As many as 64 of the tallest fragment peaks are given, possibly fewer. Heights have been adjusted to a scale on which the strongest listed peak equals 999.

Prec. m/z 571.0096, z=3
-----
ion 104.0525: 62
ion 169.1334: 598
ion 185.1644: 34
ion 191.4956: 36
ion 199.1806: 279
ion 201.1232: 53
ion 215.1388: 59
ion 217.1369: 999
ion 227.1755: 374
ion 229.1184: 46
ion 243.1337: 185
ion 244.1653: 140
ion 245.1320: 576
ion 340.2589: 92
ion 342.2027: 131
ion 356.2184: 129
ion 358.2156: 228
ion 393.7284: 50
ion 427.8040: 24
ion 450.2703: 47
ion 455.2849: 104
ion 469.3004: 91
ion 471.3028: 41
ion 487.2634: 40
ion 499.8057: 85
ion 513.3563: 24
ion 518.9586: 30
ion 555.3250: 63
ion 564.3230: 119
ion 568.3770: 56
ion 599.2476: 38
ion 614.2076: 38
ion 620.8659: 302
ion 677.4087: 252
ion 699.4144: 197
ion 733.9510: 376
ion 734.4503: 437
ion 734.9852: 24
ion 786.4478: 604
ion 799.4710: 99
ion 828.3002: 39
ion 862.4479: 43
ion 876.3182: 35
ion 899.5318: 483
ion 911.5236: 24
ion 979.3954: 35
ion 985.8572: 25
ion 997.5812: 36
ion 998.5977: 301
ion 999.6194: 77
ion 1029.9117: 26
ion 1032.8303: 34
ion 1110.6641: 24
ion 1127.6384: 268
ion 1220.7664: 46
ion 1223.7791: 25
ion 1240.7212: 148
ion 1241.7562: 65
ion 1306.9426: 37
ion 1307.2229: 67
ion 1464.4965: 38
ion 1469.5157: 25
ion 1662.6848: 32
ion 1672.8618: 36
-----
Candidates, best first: {"LMLLLEVISGERLPK": "confident"}
Precursor mass error: -2.6 ppm; Share of listed intensity explained: 82%; Residues whose order the peaks leave open: G10-E11, R12-L13, P14-K15
Peak identities: 244.1653 -> y(2); 513.3563 -> y(4); 699.4144 -> y(6); 786.4478 -> y(7); 393.7284 -> y(7)²⁺; 899.5318 -> y(8); 450.2703 -> y(8)²⁺; 998.5977 -> y(9); 499.8057 -> y(9)²⁺; 1127.6384 -> y(10); 564.3230 -> y(10)²⁺; 1240.7212 -> y(11); 620.8659 -> y(11)²⁺; 677.4087 -> y(12)²⁺; 733.9510 -> y(13)²⁺; 799.4710 -> y(14)²⁺; 245.1320 -> b(2); 358.2156 -> b(3); 471.3028 -> b(4); 555.3250 -> y(10)-H2O²⁺; 217.1369 -> a(2); 199.1806 -> internal LL-CO; 201.1232 -> internal IS; 215.1388 -> internal LE-CO; 227.1755 -> internal LL; 229.1184 -> internal EV; 243.1337 -> internal LE; 340.2589 -> internal LLL; 342.2027 -> internal LEV; 356.2184 -> internal LLE; 455.2849 -> internal LLEV; 469.3004 -> internal LLLE; 104.0525 -> imm(M); 734.4503 -> y(13)²⁺+i

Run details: The sample under study is from Homo sapiens. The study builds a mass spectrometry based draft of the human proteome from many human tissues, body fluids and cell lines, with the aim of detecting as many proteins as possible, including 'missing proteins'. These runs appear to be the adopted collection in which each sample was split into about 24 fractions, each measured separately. The proteins had been digested by trypsin. Spectra were acquired by HCD fragmentation.